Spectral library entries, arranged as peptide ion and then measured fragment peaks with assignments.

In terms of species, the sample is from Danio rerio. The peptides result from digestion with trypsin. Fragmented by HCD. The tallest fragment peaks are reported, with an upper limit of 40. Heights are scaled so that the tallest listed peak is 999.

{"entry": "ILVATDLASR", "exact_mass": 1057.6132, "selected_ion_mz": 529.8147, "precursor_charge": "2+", "msms": [[120.081,195],[129.103,82],[130.065,38],[130.087,42],[136.076,72],[143.118,59,"int VA-CO"],[147.113,87],[157.098,45],[159.092,62],[171.113,64,"int VA"],[173.092,38,"int AT"],[175.119,189,"y1"],[185.093,36],[185.165,94,"int LV-CO"],[199.181,676,"a2"],[201.124,381,"int DL-CO"],[213.160,61,"int LV"],[227.176,552,"b2"],[227.222,81],[229.119,94,"int DL"],[235.094,82],[326.244,56,"b3"],[333.190,44,"y3"],[343.210,42],[372.207,145],[446.273,235,"y4"],[517.311,140],[561.301,98,"y5"],[646.353,92],[662.348,320,"y6"],[715.374,57,"y7-H2O"],[733.385,717,"y7"],[743.407,249],[794.407,49],[795.410,91],[798.373,36],[814.440,52,"y8-H2O"],[830.439,206],[832.454,999,"y8"],[945.539,167,"y9"]]}
Certainty: 0.99

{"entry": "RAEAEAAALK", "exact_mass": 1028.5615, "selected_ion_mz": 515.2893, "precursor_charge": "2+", "msms": [[110.072,43],[129.103,398,"y1-H2O"],[130.087,398,"y1-NH3"],[147.113,580,"y1"],[157.109,25],[157.134,34],[175.120,26],[214.119,26,"int AAA"],[227.219,99],[242.187,54,"y2-H2O"],[260.197,256,"y2"],[286.188,73],[303.215,24],[314.657,95,"b6 2+"],[331.235,70,"y3"],[350.175,105,"b7 2+"],[357.190,39,"b3"],[385.694,44,"b8 2+"],[387.163,92],[402.273,24,"y4"],[473.309,26,"y5"],[497.247,29],[498.231,132],[506.777,59,"prec-NH3 2+"],[529.274,24,"a5"],[557.270,138,"b5"],[600.310,25,"a6"],[628.306,295,"b6"],[671.349,110,"a7"],[682.318,34,"b7-NH3"],[699.344,511,"b7"],[742.386,374,"a8"],[753.355,61,"b8-NH3"],[770.381,999,"b8"],[818.412,26],[855.471,421,"a9"],[883.465,350,"b9"],[883.564,27],[900.491,28],[901.480,58]]}
Certainty: 0.99

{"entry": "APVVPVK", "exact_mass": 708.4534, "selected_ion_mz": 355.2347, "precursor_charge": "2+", "msms": [[84.045,52],[84.081,361,"Imm-K-NH3"],[86.097,401],[104.053,33],[110.060,61],[110.071,193],[120.081,48],[129.103,640,"y1-H2O"],[130.087,210,"y1-NH3"],[136.076,41],[141.103,347,"a2"],[147.113,425,"y1"],[159.113,66],[168.048,130],[169.097,203,"b2"],[169.134,379,"int PV-CO"],[171.150,48,"int VV-CO"],[175.119,45],[197.129,425,"int PV"],[199.144,38,"int VV"],[227.219,60],[246.182,61,"y2"],[268.166,58,"b3"],[272.136,34],[292.141,30],[296.110,35],[296.197,229,"int PVV"],[305.182,29],[319.716,999,"y6 2+"],[325.224,31,"y3-H2O"],[343.234,858,"y3"],[346.217,36],[367.235,32,"b4"],[371.241,34],[393.250,104,"int PVVP"],[442.303,438,"y4"],[492.320,54,"int PVVPV"],[541.372,331,"y5"],[624.312,47],[638.424,153,"y6"]]}
Certainty: 0.99

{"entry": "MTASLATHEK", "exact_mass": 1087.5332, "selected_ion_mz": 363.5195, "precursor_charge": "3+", "msms": [[127.087,61],[129.103,75,"y1-H2O"],[130.087,68,"y1-NH3"],[131.082,153,"int AS-CO"],[145.098,999,"int TA-CO"],[147.113,75,"y1"],[155.082,116,"int TA-H2O"],[159.077,122,"int AS"],[160.080,791],[173.093,450,"int TA"],[173.129,484,"int SL-CO"],[201.124,126,"int SL"],[205.101,307,"a2"],[215.086,72,"b2-H2O"],[227.222,56],[233.096,116,"b2"],[239.115,195,"int TH"],[242.114,132,"int TAS-H2O"],[254.150,97],[258.146,110,"y2-H2O"],[260.125,119,"int TAS"],[267.110,166,"int HE"],[276.156,135,"y2"],[310.152,130,"int ATH"],[349.696,106,"y6 2+"],[368.158,94,"int THE"],[393.212,132,"y7 2+"],[413.215,387,"y3"],[428.731,61,"y8 2+"],[439.195,167,"int ATHE"],[476.292,88],[510.267,76],[514.264,413,"y4"],[567.290,161,"y5-H2O"],[585.301,874,"y5"],[639.311,121],[698.385,331,"y6"],[767.408,91,"y7-H2O"],[785.418,701,"y7"],[856.454,82,"y8"]]}
Certainty: 0.99